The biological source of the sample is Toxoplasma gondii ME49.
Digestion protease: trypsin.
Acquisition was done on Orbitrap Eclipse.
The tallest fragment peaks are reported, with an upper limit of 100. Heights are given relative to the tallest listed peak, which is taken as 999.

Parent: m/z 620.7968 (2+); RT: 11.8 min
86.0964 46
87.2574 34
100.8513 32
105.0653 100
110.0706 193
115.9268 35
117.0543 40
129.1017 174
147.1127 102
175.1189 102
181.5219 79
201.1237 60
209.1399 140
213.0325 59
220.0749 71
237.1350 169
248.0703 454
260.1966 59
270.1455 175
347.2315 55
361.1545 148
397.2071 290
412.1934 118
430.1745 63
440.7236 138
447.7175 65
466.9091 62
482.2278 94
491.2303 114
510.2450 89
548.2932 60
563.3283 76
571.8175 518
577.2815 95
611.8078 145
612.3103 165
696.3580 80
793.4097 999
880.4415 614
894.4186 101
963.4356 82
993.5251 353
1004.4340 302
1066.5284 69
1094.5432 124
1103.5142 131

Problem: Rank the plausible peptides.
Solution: SC[+57.0215]LSPQQQHR (high)

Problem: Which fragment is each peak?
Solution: [(175.1189, "y1"), (696.3580, "y5"), (793.4097, "y6"), (397.2071, "y6 2+"), (880.4415, "y7"), (440.7236, "y7 2+"), (993.5251, "y8"), (577.2815, "y9 2+"), (248.0703, "b2"), (361.1545, "b3"), (430.1745, "b4-H2O"), (220.0749, "a2"), (201.1237, "int LS"), (86.0964, "L/I immonium"), (110.0706, "H immonium")]